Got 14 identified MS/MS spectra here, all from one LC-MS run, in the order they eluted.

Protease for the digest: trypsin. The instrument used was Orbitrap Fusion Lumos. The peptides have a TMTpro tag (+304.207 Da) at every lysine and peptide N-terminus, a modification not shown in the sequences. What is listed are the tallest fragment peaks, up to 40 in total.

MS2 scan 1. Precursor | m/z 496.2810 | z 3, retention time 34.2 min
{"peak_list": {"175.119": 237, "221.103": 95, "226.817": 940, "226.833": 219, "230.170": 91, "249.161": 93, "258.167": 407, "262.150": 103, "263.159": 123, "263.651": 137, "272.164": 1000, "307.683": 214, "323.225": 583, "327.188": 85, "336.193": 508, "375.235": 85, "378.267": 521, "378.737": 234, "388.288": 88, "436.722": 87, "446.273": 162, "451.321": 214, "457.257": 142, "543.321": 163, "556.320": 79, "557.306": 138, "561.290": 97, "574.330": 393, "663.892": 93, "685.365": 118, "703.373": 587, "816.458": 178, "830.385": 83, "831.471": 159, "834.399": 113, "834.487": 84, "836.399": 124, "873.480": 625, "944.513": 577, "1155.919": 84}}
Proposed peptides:
* THAGIEQAISR: near certain, 99%
Mods: only the fixed ones; Precursor error: -0.8 ppm; Share of listed intensity explained: 60%
Fragment ions: 175.12 -> y1; 262.15 -> y2; 263.16 -> b2-H2O 2+; 272.16 -> b2 2+; 307.68 -> b3 2+; 327.19 -> b4-H2O 2+; 336.19 -> b4 2+; 375.24 -> y3; 378.27 -> a1; 446.27 -> y4; 457.26 -> b6 2+; 543.32 -> b2; 556.32 -> y5-H2O; 557.31 -> y5-NH3; 574.33 -> y5; 685.37 -> y6-H2O; 703.37 -> y6; 816.46 -> y7; 873.48 -> y8; 944.51 -> y9

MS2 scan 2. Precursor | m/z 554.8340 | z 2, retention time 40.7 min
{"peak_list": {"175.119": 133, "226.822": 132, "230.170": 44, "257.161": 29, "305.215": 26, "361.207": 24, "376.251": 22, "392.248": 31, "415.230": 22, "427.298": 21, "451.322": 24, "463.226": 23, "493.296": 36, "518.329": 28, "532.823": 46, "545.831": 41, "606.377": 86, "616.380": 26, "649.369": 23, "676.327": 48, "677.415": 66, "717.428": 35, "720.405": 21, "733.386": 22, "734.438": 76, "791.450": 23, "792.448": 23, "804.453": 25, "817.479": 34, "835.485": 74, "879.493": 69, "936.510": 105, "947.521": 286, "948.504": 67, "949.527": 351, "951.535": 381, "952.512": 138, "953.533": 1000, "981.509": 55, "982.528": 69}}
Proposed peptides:
* STLAGTVR: near certain, 99%
Mods: only the fixed ones; Precursor error: -3.4 ppm; Share of listed intensity explained: 19%
Fragment ions: 175.12 -> y1; 257.16 -> y2-NH3; 305.22 -> cleaved tag; 392.25 -> b1; 415.23 -> y4-NH3; 493.30 -> b2; 545.83 -> parent-H2O 2+; 606.38 -> b3; 616.38 -> y6; 677.42 -> b4; 717.43 -> y7; 734.44 -> b5; 817.48 -> b6-H2O; 835.49 -> b6

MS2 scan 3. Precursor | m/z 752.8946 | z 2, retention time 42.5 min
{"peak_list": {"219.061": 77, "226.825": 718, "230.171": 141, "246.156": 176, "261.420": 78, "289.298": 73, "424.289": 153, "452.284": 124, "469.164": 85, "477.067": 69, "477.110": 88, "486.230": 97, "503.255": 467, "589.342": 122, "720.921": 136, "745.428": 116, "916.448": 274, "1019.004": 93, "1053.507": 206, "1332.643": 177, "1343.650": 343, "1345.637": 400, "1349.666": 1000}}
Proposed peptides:
* FHGLQDQEAR: very likely, 90%
Mods: only the fixed ones; Precursor error: -0.6 ppm; Share of listed intensity explained: 31%
Fragment ions: 246.16 -> y2; 424.29 -> a1; 452.28 -> b1; 486.23 -> y4-NH3; 503.26 -> y4; 589.34 -> b2; 916.45 -> y8; 1053.51 -> y9

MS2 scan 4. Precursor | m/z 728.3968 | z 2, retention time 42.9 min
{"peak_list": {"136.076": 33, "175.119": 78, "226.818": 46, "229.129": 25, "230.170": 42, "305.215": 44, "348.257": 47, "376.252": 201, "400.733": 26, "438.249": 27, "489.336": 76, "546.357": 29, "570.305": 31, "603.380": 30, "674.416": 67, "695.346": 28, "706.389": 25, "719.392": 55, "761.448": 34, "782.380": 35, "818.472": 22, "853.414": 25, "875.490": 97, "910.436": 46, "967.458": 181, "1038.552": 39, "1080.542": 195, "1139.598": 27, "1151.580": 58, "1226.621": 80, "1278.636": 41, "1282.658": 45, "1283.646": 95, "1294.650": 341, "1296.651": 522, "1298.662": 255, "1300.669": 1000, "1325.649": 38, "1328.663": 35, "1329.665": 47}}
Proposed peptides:
* ALGGASGGYTAAR: near certain, 99%
Mods: only the fixed ones; Precursor error: -0.8 ppm; Share of listed intensity explained: 34%
Fragment ions: 136.08 -> imm Y; 175.12 -> y1; 229.13 -> y2-NH3; 305.22 -> cleaved tag; 348.26 -> a1; 376.25 -> b1; 489.34 -> b2; 546.36 -> b3; 603.38 -> b4; 674.42 -> b5; 695.35 -> y7; 719.39 -> parent-H2O 2+; 761.45 -> b6; 782.38 -> y8; 818.47 -> b7; 853.41 -> y9; 875.49 -> b8; 910.44 -> y10; 967.46 -> y11; 1038.55 -> b9; 1080.54 -> y12; 1139.60 -> b10

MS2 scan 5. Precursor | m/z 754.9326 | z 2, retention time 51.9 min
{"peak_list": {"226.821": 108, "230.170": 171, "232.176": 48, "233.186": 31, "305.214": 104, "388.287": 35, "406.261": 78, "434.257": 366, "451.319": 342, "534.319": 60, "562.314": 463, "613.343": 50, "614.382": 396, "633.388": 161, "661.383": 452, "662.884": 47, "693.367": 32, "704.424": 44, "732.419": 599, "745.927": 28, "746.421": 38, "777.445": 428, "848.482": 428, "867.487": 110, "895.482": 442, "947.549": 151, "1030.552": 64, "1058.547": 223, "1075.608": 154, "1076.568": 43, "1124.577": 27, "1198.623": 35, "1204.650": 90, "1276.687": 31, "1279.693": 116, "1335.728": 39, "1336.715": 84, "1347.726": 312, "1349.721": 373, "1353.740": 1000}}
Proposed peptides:
* EQVAYYK: near certain, 99%
Mods: only the fixed ones; Precursor error: -1.7 ppm; Share of listed intensity explained: 66%
Fragment ions: 305.21 -> cleaved tag; 406.26 -> a1; 434.26 -> b1; 451.32 -> y1; 534.32 -> a2; 562.31 -> b2; 614.38 -> y2; 633.39 -> a3; 661.38 -> b3; 704.42 -> a4; 732.42 -> b4; 745.93 -> parent-H2O 2+; 746.42 -> parent-NH3 2+; 777.45 -> y3; 848.48 -> y4; 867.49 -> a5; 895.48 -> b5; 947.55 -> y5; 1030.55 -> a6; 1058.55 -> b6; 1075.61 -> y6

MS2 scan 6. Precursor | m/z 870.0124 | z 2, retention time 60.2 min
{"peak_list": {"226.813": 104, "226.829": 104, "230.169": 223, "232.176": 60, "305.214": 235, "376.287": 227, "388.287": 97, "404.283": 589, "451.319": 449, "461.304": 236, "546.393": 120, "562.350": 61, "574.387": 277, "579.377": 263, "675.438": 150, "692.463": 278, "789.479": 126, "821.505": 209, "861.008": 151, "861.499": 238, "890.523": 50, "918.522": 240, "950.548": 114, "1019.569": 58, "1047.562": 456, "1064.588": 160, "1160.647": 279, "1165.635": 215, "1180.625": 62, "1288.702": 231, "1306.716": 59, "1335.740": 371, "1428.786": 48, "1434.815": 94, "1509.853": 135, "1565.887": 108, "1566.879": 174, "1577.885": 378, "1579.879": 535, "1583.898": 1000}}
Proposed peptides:
* VGLTNEELQK: near certain, 99%
Mods: only the fixed ones; Precursor error: -1.1 ppm; Share of listed intensity explained: 65%
Fragment ions: 305.21 -> cleaved tag; 376.29 -> a1; 404.28 -> b1; 451.32 -> y1; 461.30 -> b2; 546.39 -> a3; 562.35 -> y2-NH3; 574.39 -> b3; 579.38 -> y2; 675.44 -> b4; 692.46 -> y3; 789.48 -> b5; 821.51 -> y4; 861.01 -> parent-H2O 2+; 861.50 -> parent-NH3 2+; 890.52 -> a6; 918.52 -> b6; 950.55 -> y5; 1019.57 -> a7; 1047.56 -> b7; 1064.59 -> y6; 1160.65 -> b8; 1165.64 -> y7; 1288.70 -> b9; 1335.74 -> y9

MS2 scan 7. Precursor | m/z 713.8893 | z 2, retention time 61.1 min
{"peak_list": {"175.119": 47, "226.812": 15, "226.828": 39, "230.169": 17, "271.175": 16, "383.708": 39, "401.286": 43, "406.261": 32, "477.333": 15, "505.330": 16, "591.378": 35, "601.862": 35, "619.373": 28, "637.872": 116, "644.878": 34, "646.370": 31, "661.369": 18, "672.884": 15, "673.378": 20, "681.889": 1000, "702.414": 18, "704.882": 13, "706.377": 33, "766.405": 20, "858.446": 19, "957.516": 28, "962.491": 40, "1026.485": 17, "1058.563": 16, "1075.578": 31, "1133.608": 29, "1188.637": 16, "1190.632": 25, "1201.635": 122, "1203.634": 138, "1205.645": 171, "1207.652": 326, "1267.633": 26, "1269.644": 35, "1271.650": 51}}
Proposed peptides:
* TVNM(ox)MELIR: very likely, 90%
Mods: oxidation on M4; Precursor error: -0.3 ppm; Share of listed intensity explained: 52%
Fragment ions: 175.12 -> y1; 271.18 -> y2-NH3; 401.29 -> y3; 406.26 -> b1; 477.33 -> a2; 505.33 -> b2; 591.38 -> a3; 619.37 -> b3; 661.37 -> y5; 681.89 -> parent-CH4SO 2+; 702.41 -> b4-CH4SO; 704.88 -> parent-H2O 2+; 766.41 -> b4; 858.45 -> y7-CH4SO; 957.52 -> y8-CH4SO; 962.49 -> b6-CH4SO; 1026.49 -> b6; 1075.58 -> b7-CH4SO

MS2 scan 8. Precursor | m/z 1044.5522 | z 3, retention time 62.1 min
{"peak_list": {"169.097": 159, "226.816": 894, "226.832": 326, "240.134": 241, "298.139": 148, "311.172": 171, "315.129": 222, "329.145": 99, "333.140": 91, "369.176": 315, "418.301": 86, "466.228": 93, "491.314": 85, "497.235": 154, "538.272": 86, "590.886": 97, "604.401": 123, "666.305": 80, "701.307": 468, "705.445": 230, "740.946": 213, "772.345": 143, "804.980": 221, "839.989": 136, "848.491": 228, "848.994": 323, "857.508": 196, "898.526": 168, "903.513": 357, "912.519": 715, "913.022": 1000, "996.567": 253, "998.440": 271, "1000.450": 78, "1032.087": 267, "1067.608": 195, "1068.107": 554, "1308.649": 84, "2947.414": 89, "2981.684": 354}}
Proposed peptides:
* LSIKEATEQSQPAAAPEAPAAEQGE: very likely, 90%
Mods: only the fixed ones; Precursor error: +2.2 ppm; Share of listed intensity explained: 63%
Fragment ions: 240.13 -> internal-PAA; 298.14 -> internal-APE; 311.17 -> internal-PAAA; 315.13 -> y3-H2O; 329.15 -> internal-AEQ; 333.14 -> y3; 369.18 -> internal-AAPE; 418.30 -> b1; 466.23 -> internal-PEAPA; 497.24 -> internal-PAAEQ; 701.31 -> y7; 740.95 -> b8 2+; 772.35 -> y8; 804.98 -> b9 2+; 848.49 -> b10 2+; 848.99 -> b10 2+ isotope; 903.51 -> b11-H2O 2+; 912.52 -> b11 2+; 913.02 -> b11 2+ isotope; 996.57 -> b13 2+; 998.44 -> y10; 1032.09 -> b14 2+; 1067.61 -> b15 2+

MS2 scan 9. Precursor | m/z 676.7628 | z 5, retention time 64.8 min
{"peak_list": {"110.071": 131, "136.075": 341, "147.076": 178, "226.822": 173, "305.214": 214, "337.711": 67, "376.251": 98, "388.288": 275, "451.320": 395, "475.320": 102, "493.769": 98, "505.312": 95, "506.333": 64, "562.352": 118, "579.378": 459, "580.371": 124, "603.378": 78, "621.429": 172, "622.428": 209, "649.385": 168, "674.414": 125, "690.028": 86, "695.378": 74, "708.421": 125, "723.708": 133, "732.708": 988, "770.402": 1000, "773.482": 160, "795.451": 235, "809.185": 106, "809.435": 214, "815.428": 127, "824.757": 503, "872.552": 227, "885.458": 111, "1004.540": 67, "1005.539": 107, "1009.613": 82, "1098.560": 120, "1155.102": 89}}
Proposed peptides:
* AVQAVVHHNETADRAYELYLSEKQ: near certain, 99%
Mods: only the fixed ones; Precursor error: -1.2 ppm; Share of listed intensity explained: 69%
Fragment ions: 110.07 -> imm H; 136.08 -> imm Y; 147.08 -> y1; 305.21 -> cleaved tag; 376.25 -> b1; 475.32 -> b2; 505.31 -> b7 2+; 562.35 -> y2-NH3; 579.38 -> y2; 603.38 -> b3; 649.39 -> internal-SEK; 674.41 -> b4; 695.38 -> b10 2+; 708.42 -> y3; 732.71 -> b17 3+; 770.40 -> b18 3+; 773.48 -> b5; 795.45 -> y4; 824.76 -> b19 3+; 872.55 -> b6; 1009.61 -> b7; 1098.56 -> b17 2+; 1155.10 -> b18 2+

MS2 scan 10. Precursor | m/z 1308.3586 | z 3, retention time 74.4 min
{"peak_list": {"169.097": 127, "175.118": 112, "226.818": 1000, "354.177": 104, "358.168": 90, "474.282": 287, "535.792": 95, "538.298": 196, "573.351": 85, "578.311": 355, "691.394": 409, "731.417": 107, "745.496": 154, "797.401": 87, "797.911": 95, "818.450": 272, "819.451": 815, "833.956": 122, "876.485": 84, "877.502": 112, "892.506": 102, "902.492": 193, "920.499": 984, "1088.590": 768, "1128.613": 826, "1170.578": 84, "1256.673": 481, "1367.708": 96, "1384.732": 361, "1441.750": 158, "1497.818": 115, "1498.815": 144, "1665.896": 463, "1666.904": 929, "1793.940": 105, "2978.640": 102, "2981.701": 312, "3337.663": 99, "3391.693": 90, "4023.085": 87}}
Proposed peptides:
* SADIQTPAPAANTSISATQQPAIQQPNVSGTVWIR: near certain, 99%
Mods: only the fixed ones; Precursor error: +0.8 ppm; Share of listed intensity explained: 68%
Fragment ions: 169.10 -> internal-PA; 175.12 -> y1; 354.18 -> internal-QQP; 358.17 -> internal-TQQ; 474.28 -> y3; 538.30 -> internal-PAIQQ; 573.35 -> y4; 578.31 -> b3; 691.39 -> b4; 731.42 -> y6; 818.45 -> y7; 819.45 -> b5; 892.51 -> a6; 902.49 -> b6-H2O; 920.50 -> b6; 1088.59 -> b8; 1128.61 -> y10; 1256.67 -> b10; 1367.71 -> y12-NH3; 1384.73 -> y12; 1441.75 -> b12; 1497.82 -> y13; 1498.82 -> y13 isotope; 1665.90 -> y15

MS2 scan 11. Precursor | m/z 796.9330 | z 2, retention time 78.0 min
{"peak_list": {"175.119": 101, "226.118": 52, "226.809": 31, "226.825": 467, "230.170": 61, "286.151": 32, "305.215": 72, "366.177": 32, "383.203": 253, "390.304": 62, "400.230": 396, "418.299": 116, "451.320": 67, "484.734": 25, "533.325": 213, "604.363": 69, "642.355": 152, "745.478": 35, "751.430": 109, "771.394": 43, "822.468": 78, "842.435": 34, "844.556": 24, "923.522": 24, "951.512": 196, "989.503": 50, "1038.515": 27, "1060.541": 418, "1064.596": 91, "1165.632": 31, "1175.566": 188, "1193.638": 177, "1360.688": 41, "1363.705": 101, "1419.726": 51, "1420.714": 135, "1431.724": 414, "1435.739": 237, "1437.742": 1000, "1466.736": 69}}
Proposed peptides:
* LDAFAELEPQR: near certain, 99%
Mods: only the fixed ones; Precursor error: -1.0 ppm; Share of listed intensity explained: 50%
Fragment ions: 175.12 -> y1; 226.12 -> internal-PQ; 286.15 -> y2-NH3; 305.22 -> cleaved tag; 383.20 -> y3-NH3; 390.30 -> a1; 400.23 -> y3; 418.30 -> b1; 533.33 -> b2; 604.36 -> b3; 642.36 -> y5; 751.43 -> b4; 771.39 -> y6; 822.47 -> b5; 842.44 -> y7; 951.51 -> b6; 989.50 -> y8; 1060.54 -> y9; 1064.60 -> b7; 1175.57 -> y10; 1193.64 -> b8

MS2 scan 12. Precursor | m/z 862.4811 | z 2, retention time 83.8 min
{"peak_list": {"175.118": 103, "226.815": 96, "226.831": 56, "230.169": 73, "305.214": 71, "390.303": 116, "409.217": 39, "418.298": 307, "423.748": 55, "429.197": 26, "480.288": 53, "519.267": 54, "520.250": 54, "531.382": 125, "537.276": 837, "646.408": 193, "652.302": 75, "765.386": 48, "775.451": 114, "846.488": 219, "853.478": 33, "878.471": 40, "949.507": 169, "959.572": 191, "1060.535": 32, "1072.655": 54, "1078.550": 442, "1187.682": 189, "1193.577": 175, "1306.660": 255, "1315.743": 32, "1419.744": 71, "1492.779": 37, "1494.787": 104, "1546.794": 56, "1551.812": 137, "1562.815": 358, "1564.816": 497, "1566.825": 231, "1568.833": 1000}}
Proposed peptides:
* LIDEALLDQYAR: near certain, 99%
Mods: only the fixed ones; Precursor error: -0.0 ppm; Share of listed intensity explained: 59%
Fragment ions: 175.12 -> y1; 305.21 -> cleaved tag; 390.30 -> a1; 409.22 -> y3; 418.30 -> b1; 429.20 -> internal-IDEA; 519.27 -> y4-H2O; 520.25 -> y4-NH3; 531.38 -> b2; 537.28 -> y4; 646.41 -> b3; 652.30 -> y5; 765.39 -> y6; 775.45 -> b4; 846.49 -> b5; 853.48 -> parent-H2O 2+; 878.47 -> y7; 949.51 -> y8; 959.57 -> b6; 1060.54 -> y9-H2O; 1072.66 -> b7; 1078.55 -> y9; 1187.68 -> b8; 1193.58 -> y10; 1306.66 -> y11; 1315.74 -> b9

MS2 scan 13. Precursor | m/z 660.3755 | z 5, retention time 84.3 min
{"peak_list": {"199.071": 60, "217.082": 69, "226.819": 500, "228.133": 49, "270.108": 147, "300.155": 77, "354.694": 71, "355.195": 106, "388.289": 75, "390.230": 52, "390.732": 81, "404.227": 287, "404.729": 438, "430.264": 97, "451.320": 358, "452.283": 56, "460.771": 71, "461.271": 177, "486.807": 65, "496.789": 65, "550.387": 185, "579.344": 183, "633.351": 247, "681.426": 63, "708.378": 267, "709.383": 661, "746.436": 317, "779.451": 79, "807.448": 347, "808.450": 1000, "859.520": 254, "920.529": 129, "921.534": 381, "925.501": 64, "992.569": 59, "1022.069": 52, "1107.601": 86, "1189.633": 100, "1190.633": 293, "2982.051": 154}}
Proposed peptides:
* AEGALLINAVGVDDVKQADEMVK: very likely, 90%
Mods: only the fixed ones; Precursor error: -1.8 ppm; Share of listed intensity explained: 19%
Fragment ions: 451.32 -> y1; 550.39 -> y2; 633.35 -> b4; 681.43 -> y3; 746.44 -> b5; 859.52 -> b6; 925.50 -> y5

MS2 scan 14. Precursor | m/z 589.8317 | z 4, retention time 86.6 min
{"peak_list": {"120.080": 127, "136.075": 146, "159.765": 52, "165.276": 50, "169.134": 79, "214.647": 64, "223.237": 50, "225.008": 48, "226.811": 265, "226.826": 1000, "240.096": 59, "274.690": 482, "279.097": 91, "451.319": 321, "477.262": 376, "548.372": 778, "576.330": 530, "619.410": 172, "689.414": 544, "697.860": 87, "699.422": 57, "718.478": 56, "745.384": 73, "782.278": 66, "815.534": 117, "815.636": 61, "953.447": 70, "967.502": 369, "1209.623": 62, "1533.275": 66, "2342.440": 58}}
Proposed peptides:
* GDVIYDIEQGFPVAPK: near certain, 99%
Mods: only the fixed ones; Precursor error: +0.2 ppm; Share of listed intensity explained: 65%
Fragment ions: 120.08 -> imm F; 136.08 -> imm Y; 274.69 -> y2 2+; 279.10 -> internal-YD; 451.32 -> y1; 477.26 -> b2; 548.37 -> y2; 576.33 -> b3; 619.41 -> y3; 689.41 -> b4; 718.48 -> y4; 815.53 -> y5; 967.50 -> b6; 1209.62 -> b8